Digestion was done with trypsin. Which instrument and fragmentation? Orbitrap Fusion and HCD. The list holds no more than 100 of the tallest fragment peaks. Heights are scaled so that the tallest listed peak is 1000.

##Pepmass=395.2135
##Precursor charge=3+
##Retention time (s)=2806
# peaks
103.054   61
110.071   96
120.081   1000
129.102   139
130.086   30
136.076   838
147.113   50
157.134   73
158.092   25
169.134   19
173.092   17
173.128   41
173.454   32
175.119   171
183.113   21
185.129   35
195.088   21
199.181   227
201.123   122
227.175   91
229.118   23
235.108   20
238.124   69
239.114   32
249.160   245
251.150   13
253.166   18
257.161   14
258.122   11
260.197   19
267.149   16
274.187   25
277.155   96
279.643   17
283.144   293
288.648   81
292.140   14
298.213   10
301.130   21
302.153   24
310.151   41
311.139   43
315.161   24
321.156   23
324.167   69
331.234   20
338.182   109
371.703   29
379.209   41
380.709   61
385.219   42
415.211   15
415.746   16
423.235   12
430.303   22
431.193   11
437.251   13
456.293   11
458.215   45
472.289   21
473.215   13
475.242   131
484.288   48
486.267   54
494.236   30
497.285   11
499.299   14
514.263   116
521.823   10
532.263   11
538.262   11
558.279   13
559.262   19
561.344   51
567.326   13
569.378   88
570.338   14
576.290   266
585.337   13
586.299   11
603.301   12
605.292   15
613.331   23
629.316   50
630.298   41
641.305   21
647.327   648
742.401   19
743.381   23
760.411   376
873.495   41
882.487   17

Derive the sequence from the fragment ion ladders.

Precursor: m/z 395.2135; charge: 3+; neutral mass: 1182.619 Da.

From a start of water plus a proton (19.018), the y ions read from the C-terminal end:
y1 175.119: +156.101 = R
y2 338.182: +163.063 = Y
y3 475.242: +137.060 = H
y4 576.290: +101.048 = T
y5 647.327: +71.037 = A
y6 760.411: +113.084 = L/I
y7 873.495: +113.084 = L/I
Subtract the last y ion from the whole peptide (MH+): 310.13 = a gap that could be F + Y

These steps get as far as <310.13>LLATHYR, leaving the gaps open. Read L as L or I.

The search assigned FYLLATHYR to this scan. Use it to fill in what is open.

The gap of 310.13 is FY, calculated 310.132.
Whole peptide: calculated 1182.619 Da, measured 1182.619.

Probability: 99%
Ion assignments:
m/z 110.071: immonium H
m/z 120.081: immonium F
m/z 136.076: immonium Y
m/z 157.134: int(LA-CO)
m/z 158.092: y1-NH3
m/z 173.092: int(AT)
m/z 175.119: y1
m/z 185.129: int(LA)
m/z 199.181: int(LL-CO)
m/z 227.175: int(LL)
m/z 238.124: y3++
m/z 239.114: int(TH)
m/z 249.160: int(YL-CO)
m/z 277.155: int(YL)
m/z 279.643: y4-H2O++
m/z 283.144: a2
m/z 288.648: y4++
m/z 292.140: int(ATH-H2O)
m/z 298.213: int(LLA)
m/z 301.130: int(HY)
m/z 310.151: int(ATH)
m/z 311.139: b2
m/z 315.161: y5-H2O++
m/z 321.156: y2-NH3
m/z 324.167: y5++
m/z 338.182: y2
m/z 371.703: y6-H2O++
m/z 380.709: y6++
m/z 423.235: int(LATH)
m/z 437.251: y7++
m/z 458.215: y3-NH3
m/z 473.215: int(ATHY)
m/z 475.242: y3
m/z 558.279: y4-H2O
m/z 559.262: y4-NH3
m/z 576.290: y4
m/z 629.316: y5-H2O
m/z 630.298: y5-NH3
m/z 647.327: y5
m/z 742.401: y6-H2O
m/z 743.381: y6-NH3
m/z 760.411: y6
m/z 873.495: y7